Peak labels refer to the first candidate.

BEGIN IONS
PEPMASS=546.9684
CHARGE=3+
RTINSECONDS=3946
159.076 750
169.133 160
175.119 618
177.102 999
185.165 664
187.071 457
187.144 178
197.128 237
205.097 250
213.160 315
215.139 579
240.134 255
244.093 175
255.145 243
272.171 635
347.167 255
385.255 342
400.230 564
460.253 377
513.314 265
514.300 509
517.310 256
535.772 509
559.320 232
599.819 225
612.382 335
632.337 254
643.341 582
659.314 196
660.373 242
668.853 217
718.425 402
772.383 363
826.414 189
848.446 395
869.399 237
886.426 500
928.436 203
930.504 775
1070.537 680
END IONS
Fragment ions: y1 (175.119) | a2 (185.165) | b2 (213.160) | y5 (517.310) | y10++ (535.772) | y11++ (599.819) | y6 (632.337) | y8 (826.414) | y10 (1070.537)
Proposed sequence: IVVEKPFGHDLASAR
Reliability: 0.99
Modifications: none; Elemental formula: C74H119N21O21; Monoisotopic mass: 1637.8889 Da; Precursor mass error: -3.4 ppm; Protein: Glucose-6-phosphate 1-dehydrogenase (zwf-1, Q5LRS7); Position in protein: 143-157

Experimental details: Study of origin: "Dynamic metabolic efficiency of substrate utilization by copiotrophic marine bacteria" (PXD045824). Organisms in this study: Alteromonas macleodii and Ruegeria pomeroyi DSS-3. Sample conditions: strain: DSS-3; material: cells; medium: acetate. Enzymatic digestion was performed using trypsin. The data come from Orbitrap Fusion.